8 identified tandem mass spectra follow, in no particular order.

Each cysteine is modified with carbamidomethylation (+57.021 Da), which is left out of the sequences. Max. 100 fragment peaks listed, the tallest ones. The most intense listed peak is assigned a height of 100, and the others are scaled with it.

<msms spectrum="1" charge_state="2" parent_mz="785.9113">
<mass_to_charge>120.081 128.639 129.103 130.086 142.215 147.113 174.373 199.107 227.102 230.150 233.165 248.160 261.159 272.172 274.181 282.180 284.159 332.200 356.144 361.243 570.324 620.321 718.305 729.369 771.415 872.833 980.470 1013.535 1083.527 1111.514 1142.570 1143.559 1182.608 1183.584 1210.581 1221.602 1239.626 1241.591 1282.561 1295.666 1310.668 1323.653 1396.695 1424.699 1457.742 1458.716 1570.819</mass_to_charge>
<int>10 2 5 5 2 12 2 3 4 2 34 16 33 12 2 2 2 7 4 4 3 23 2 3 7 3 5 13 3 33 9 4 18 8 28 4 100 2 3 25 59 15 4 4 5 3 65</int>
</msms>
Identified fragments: y11 = 1239.63; prec = 1570.82; y12 = 1310.67; a2 = 233.17; b10 = 1111.51; b2 = 261.16; b11 = 1210.58; a12 = 1295.67; y11^2 = 620.32; y2 = 248.16; b12 = 1323.65; y9 = 1013.54; y1 = 147.11; imm F = 120.08; y10 = 1142.57; b3 = 332.20; y1-H2O = 129.10; b9 = 980.47; y13 = 1457.74; y1-NH3 = 130.09; y11-H2O = 1221.60; b13 = 1424.70; y3 = 361.24; internal-PE = 227.10; y13^2 = 729.37; internal-PE-CO = 199.11; y2-H2O = 230.15
Peptide: IFAPEEISAMVLTK and a sodium ion in place of a proton (+21.982 Da), position not fixed by the fragments
Confidence: 90%

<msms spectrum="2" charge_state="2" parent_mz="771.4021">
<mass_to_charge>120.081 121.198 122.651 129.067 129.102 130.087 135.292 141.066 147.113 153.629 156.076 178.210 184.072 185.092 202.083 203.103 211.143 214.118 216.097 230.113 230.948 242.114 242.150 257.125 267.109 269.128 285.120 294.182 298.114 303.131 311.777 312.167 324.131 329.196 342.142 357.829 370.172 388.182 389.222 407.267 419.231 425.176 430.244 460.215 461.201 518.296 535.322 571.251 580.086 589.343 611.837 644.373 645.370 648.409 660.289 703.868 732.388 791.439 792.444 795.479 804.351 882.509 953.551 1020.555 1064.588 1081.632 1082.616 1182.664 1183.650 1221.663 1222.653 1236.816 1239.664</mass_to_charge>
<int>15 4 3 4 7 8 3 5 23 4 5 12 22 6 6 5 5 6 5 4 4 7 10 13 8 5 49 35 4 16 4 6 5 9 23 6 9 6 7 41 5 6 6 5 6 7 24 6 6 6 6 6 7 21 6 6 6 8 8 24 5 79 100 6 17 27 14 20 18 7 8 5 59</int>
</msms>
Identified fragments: y8 = 953.55; y7 = 882.51; y11 = 1239.66; b3-H2O = 285.12; y3 = 407.27; y2 = 294.18; y6 = 795.48; y4 = 535.32; y1 = 147.11; b4-H2O = 342.14; b2-H2O = 184.07; y5 = 648.41; y10 = 1182.66; y9-NH3 = 1064.59; b3 = 303.13; imm F = 120.08; internal-LQ = 242.15; y11-NH3 = 1222.65; y1-NH3 = 130.09; y4-NH3 = 518.30; y11-H2O = 1221.66; internal-FLQ = 389.22; y1-H2O = 129.10; b7 = 660.29; y11-NH3^2 = 611.84; b6-H2O = 571.25; internal-TGTQ = 388.18; b2 = 202.08; b5 = 461.20; internal-TT-H2O = 185.09; internal-ASFL = 419.23; internal-TT = 203.10; internal-TQ = 230.11
Peptide: (carb)-GTTGTQASFLQLFK
Confidence: 90%

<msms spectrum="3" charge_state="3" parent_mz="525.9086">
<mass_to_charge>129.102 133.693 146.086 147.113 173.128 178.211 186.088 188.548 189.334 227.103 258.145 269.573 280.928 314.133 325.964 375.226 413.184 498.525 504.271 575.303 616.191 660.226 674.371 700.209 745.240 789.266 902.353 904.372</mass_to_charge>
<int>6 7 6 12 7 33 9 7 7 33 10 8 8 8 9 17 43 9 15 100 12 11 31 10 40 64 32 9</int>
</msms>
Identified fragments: y5 = 575.30; b7 = 789.27; b8 = 902.35; y6 = 674.37; y3 = 375.23; y4 = 504.27; y1 = 147.11; b6 = 660.23; y2-H2O = 258.15; b2 = 186.09; y1-H2O = 129.10
Peptide: GQFSTDELVAEVEK plus an aluminium ion in place of three protons (+23.958 Da), site not determined
Confidence: 90%

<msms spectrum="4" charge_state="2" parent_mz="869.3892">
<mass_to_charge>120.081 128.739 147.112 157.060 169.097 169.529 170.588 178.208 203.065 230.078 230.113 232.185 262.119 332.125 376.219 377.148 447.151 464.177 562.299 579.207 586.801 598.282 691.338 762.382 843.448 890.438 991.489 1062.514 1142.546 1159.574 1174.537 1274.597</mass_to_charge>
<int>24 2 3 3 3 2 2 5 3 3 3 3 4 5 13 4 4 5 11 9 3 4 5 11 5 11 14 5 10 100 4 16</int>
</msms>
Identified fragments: y10 = 1159.57; imm F = 120.08; y11 = 1274.60; y8 = 991.49; y3 = 376.22; y4 = 562.30; y6 = 762.38; y7 = 890.44; y10-NH3 = 1142.55; b5 = 579.21; b4 = 464.18; b3-H2O = 332.13; y5 = 691.34; y9 = 1062.51; internal-PATQAE = 598.28; internal-FN = 262.12; b4-NH3 = 447.15; internal-FND = 377.15; b2 = 203.07; internal-ND = 230.08; internal-TQ = 230.11; y1 = 147.11; internal-PA = 169.10
Peptide: N(deam)SFNDPATQAEWTQK
Confidence: 95%

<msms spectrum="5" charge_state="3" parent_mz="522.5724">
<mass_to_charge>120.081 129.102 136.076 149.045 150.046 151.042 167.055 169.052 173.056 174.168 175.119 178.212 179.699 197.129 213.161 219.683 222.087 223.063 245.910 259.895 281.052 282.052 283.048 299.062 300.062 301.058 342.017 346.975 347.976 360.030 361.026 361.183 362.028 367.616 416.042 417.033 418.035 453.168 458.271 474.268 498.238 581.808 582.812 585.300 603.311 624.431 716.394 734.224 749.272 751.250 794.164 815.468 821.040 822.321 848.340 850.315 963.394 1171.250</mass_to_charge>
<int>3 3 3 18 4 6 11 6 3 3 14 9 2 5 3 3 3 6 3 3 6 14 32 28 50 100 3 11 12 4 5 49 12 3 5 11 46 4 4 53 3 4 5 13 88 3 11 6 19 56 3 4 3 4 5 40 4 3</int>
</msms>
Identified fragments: y5 = 603.31; b7 = 751.25; y4 = 474.27; y3 = 361.18; b8 = 850.32; y1 = 175.12; y5-H2O = 585.30; y6 = 716.39; b7-NH3 = 734.22; a8 = 822.32; y7 = 815.47; b9 = 963.39; b2 = 173.06; internal-VI = 213.16
Peptide: GDNDPIDVIEIGER with an aluminium ion in place of three protons (+23.958 Da); the site is not settled
Confidence: 90%

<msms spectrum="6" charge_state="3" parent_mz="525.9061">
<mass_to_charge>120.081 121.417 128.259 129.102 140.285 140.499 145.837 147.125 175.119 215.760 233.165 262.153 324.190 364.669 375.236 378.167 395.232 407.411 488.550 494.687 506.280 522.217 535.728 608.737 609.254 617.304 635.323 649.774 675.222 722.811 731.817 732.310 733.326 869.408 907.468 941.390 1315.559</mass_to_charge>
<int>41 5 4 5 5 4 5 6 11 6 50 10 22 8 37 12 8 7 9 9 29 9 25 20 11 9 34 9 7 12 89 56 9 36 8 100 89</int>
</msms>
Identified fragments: b8 = 941.39; y11 = 1315.56; y12^2 = 731.82; a2 = 233.17; imm F = 120.08; y3 = 375.24; y5 = 635.32; y4 = 506.28; y10^2 = 608.74; y12-H2O^2 = 722.81; y1 = 175.12; y2 = 262.15; y5-H2O = 617.30; y6-NH3 = 733.33; y8^2 = 494.69; y11-NH3^2 = 649.77
Peptide: LFVLDEADEMLSR with a calcium ion in place of two protons (+37.947 Da) (unlocalised)
Confidence: 90%

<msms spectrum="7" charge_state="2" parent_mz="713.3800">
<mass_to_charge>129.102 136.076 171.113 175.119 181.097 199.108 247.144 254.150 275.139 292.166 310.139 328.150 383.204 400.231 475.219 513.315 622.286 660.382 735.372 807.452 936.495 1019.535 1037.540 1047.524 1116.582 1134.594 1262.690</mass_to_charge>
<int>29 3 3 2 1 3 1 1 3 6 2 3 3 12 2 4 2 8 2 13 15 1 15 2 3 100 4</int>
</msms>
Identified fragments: y9 = 1134.59; y8 = 1037.54; y7 = 936.50; y6 = 807.45; y3 = 400.23; y5 = 660.38; b2 = 292.17; y4 = 513.32; y10 = 1262.69; y3-NH3 = 383.20; internal-PTE = 328.15; y9-H2O = 1116.58; internal-PT = 199.11; b2-NH3 = 275.14; imm Y = 136.08; internal-PT-CO = 171.11; internal-PTE-H2O = 310.14; internal-PTEF = 475.22; internal-PTEFF = 622.29; internal-PTEFFI = 735.37; y1 = 175.12; internal-PT-H2O = 181.10; y8-H2O = 1019.54
Peptide: YKPTEFFIPQR
Confidence: 99%

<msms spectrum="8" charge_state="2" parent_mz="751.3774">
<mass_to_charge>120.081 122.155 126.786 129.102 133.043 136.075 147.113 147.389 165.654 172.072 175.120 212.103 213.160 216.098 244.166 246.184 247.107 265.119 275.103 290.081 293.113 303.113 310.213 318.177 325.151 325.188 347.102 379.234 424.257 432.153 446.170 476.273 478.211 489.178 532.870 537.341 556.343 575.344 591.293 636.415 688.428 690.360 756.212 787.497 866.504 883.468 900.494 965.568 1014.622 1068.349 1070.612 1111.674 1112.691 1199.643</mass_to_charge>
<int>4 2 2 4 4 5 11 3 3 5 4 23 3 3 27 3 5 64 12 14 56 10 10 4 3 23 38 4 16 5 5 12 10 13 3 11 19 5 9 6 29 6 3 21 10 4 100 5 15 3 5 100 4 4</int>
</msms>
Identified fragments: y8 = 900.49; internal-CEG = 347.10; b4 = 489.18; y1 = 147.11; b2 = 303.11; y4 = 478.21; internal-PIV = 310.21; y5 = 591.29; y6 = 690.36; b3 = 432.15; y10 = 1070.61; y11 = 1199.64; y1-H2O = 129.10; y8-NH3 = 883.47; y3 = 318.18; imm C(cam) = 133.04
Peptide: (carb)-VCEGIPIVLCGNK
Confidence: 90%

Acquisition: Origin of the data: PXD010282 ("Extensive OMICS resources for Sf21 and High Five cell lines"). The study covers Spodoptera frugiperda and Trichoplusia ni. The protein sample was treated with trypsin for digestion. The peak lists were processed by MaxQuant, which moves fragments of known charge to their 1+ m/z.